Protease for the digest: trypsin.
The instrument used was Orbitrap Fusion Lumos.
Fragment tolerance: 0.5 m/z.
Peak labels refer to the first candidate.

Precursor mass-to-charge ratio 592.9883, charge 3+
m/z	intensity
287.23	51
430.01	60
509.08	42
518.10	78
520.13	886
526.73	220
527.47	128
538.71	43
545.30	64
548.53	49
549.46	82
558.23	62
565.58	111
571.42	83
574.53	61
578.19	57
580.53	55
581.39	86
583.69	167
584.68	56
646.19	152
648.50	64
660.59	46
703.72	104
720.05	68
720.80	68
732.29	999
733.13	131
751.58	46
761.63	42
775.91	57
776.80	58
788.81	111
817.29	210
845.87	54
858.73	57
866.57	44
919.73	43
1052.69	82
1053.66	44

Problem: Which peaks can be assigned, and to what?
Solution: 549.46 (y5), 648.50 (y6), 761.63 (y7), 430.01 (y8^2), 646.19 (y11^2), 703.72 (y12^2), 732.29 (y13^2), 788.81 (y14^2), 817.29 (y15^2), 509.08 (b10^2), 565.58 (b11^2), 520.13 (y14-18^3)

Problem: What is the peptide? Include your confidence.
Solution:
  SGGLGDLRYPLVSDISK (0.99)

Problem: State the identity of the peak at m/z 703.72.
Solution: m/z 703.72 represents y12^2, namely the last 12 residues (DLRYPLVSDISK), charge 2+.

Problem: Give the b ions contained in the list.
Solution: b10 and b11.

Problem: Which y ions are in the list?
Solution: y5, y6, y7, y8, y11, y12, y13, y14 and y15.

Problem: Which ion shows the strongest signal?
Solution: Assignment for m/z 732.29: y13^2, i.e. the last 13 residues (GDLRYPLVSDISK), charge 2+.